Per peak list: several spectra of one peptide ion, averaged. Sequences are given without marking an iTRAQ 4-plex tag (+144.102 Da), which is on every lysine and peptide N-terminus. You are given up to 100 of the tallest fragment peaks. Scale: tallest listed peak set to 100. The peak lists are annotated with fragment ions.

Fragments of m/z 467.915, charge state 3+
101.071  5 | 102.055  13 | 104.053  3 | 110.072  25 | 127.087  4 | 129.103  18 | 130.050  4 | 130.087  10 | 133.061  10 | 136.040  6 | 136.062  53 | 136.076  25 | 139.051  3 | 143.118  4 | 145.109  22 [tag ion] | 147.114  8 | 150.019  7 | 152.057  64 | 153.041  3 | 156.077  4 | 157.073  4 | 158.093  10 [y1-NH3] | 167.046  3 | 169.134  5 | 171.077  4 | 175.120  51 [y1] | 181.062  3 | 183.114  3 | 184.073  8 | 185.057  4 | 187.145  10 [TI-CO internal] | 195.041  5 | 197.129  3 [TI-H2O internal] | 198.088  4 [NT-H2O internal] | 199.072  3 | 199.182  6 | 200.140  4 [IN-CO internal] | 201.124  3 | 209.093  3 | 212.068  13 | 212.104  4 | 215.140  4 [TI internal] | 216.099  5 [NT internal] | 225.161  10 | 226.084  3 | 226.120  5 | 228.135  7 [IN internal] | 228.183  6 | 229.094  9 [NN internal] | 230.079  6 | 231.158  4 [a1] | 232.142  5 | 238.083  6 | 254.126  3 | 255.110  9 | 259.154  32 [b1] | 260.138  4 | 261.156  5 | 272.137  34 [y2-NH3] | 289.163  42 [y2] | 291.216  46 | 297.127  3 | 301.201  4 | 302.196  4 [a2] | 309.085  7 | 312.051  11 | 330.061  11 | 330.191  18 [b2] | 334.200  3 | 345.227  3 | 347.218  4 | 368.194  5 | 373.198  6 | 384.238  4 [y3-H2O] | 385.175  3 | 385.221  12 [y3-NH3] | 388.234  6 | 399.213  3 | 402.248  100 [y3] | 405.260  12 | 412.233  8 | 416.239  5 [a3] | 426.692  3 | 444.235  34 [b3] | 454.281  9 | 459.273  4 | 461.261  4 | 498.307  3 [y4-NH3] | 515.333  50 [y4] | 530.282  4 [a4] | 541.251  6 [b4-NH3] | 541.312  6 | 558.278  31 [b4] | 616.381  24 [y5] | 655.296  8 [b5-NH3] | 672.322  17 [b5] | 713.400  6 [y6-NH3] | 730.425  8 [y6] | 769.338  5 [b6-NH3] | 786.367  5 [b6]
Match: NANNNNTIINR
Conf.: almost certain
Elemental formula: C53[13C]3H96N21[15N]O20 | Calculated monoisotopic mass: 1400.7242 Da | Explained intensity: 51% | Bonds covered: 10 of 10

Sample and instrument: The specimen is from Plasmodium falciparum. The fragmentation method was HCD.